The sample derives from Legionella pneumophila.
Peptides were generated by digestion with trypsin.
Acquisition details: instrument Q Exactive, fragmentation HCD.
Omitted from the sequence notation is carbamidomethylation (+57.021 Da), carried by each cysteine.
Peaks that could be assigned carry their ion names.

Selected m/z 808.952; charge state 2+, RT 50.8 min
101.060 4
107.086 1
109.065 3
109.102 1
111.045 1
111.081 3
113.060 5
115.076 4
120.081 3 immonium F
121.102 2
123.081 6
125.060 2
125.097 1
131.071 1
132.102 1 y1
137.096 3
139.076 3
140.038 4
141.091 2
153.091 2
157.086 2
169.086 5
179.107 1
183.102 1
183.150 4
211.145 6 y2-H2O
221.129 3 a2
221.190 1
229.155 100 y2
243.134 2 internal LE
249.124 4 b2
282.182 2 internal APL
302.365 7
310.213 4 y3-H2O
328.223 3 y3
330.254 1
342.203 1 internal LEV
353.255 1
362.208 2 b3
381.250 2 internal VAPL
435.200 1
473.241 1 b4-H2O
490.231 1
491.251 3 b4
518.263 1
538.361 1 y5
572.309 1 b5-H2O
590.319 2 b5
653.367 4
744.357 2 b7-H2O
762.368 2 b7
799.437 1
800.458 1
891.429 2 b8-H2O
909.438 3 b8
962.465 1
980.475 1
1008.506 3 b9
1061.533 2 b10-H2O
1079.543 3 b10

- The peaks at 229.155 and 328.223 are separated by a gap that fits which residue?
  Gap of 99.068 observed, consistent with residue mass 99.068 for valine (V).

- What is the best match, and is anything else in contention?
  TFLEVGDFVAPLVPL
Assignment confidence: almost certain, 99%
Runners-up: n/a

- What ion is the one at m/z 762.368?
  Peak m/z 762.368 -> b7: the first 7 residues (TFLEVGD), charge 1+.

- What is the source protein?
  Phosphatidylglycerol--prolipoprotein diacylglyceryl transferase (lgt, Q5ZRL2), residues 119 to 133.